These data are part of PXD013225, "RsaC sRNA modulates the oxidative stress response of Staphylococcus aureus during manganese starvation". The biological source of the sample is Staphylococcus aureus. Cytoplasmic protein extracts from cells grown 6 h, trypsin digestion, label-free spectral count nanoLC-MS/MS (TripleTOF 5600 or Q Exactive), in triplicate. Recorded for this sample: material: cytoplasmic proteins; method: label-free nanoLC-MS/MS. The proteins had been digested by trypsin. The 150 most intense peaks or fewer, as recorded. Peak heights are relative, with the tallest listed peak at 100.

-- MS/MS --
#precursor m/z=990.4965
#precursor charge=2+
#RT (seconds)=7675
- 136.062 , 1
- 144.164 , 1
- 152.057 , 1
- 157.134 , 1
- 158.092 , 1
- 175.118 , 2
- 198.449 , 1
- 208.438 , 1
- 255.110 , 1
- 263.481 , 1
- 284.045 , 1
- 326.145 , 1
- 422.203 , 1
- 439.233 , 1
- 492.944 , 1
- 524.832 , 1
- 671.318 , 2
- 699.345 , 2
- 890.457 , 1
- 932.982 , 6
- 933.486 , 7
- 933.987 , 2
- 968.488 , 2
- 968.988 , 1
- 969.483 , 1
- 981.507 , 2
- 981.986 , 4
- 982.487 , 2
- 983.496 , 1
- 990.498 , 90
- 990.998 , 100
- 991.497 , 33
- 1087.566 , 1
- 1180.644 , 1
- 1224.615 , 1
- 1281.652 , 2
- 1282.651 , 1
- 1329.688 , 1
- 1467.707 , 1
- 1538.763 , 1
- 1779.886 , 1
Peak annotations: 158.092: y(1)-NH3, 175.118: y(1), 255.110: b(2)-NH3, 326.145: b(3)-NH3, 422.203: y(3)-NH3, 439.233: y(3), 671.318: y(5), 699.345: b(7), 932.982: y(17)++, 933.486: y(17)++ isotope, 933.987: y(17)++ 2nd isotope, 981.507: p-H2O++, 981.986: p-NH3++, 982.487: p-NH3++ isotope, 990.498: p++, 990.998: p++ isotope, 991.497: p++ 2nd isotope, 1180.644: b(12), 1224.615: y(10), 1281.652: y(11), 1282.651: y(11) isotope, 1467.707: y(13), 1538.763: y(14)
Candidates, best first:
1) DRAVAGEGPTLIETMTYR (confidence 0.99)
Chemical formula: C84H138N24O29S
Calculated mass: 1978.9782 Da
Error: +0.1 ppm
Bond coverage: 9 of 17
Protein: Pyruvate dehydrogenase E1 component subunit alpha (pdhA, P60089)
Protein positions: 252-269
Species: Staphylococcus aureus
Neutral mass: 1978.978 Da